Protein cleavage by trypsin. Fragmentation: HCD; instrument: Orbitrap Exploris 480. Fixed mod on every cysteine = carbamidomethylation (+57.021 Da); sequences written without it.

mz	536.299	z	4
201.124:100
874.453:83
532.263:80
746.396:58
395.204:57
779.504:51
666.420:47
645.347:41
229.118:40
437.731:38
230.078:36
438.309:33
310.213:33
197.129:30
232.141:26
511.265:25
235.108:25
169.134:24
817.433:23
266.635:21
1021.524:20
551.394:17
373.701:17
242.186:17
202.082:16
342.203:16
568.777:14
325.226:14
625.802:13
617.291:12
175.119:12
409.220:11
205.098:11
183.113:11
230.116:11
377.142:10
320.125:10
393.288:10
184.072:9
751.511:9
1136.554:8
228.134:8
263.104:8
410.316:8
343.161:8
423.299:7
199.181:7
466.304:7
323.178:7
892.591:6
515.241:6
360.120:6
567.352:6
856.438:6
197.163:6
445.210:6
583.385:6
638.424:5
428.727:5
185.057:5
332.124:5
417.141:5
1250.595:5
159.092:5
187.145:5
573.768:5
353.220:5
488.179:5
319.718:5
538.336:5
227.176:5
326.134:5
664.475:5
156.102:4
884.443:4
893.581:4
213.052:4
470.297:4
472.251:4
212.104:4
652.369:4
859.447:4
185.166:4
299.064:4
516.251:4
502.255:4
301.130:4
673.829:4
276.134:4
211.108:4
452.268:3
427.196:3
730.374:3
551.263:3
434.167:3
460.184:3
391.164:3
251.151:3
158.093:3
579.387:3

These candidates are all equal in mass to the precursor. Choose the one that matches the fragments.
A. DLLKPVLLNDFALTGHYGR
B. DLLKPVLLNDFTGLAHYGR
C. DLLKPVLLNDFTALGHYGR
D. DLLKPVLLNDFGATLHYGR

Final answer: D, DLLKPVLLNDFGATLHYGR.

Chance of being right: 0.99
Fragment annotation: 175.119 = y1 | 232.141 = y2 | 395.204 = y3 | 532.263 = y4 | 266.635 = y4 2+ | 645.347 = y5 | 323.178 = y5 2+ | 746.396 = y6 | 373.701 = y6 2+ | 817.433 = y7 | 409.220 = y7 2+ | 874.453 = y8 | 437.731 = y8 2+ | 1021.524 = y9 | 511.265 = y9 2+ | 1136.554 = y10 | 568.777 = y10 2+ | 1250.595 = y11 | 625.802 = y11 2+ | 229.118 = b2 | 342.203 = b3 | 470.297 = b4 | 567.352 = b5 | 666.420 = b6 | 779.504 = b7 | 892.591 = b8 | 158.093 = y1-NH3 | 515.241 = y4-NH3 | 856.438 = y8-H2O | 428.727 = y8-H2O 2+ | 502.255 = y9-H2O 2+ | 617.291 = y11-NH3 2+ | 673.829 = y12-NH3 2+ | 730.374 = y13-NH3 2+ | 211.108 = b2-H2O | 201.124 = a2 | 638.424 = a6 | 751.511 = a7 | 169.134 = internal-PV-CO | 197.129 = internal-PV | 199.181 = internal-LL-CO | 202.082 = internal-ND-CO | 205.098 = internal-FG | 212.104 = internal-GAT-H2O | 227.176 = internal-LL | 228.134 = internal-LN | 230.078 = internal-ND | 230.116 = internal-GAT | 235.108 = internal-DF-CO | 242.186 = internal-LK | 251.151 = internal-LH | 263.104 = internal-DF | 276.134 = internal-FGA | 301.130 = internal-HY | 310.213 = internal-PVL | 320.125 = internal-DFG | 325.226 = internal-KPV | 343.161 = internal-LND | 391.164 = internal-DFGA | 423.299 = internal-PVLL | 434.167 = internal-NDFG | 438.309 = internal-LKPV | 652.369 = internal-PVLLND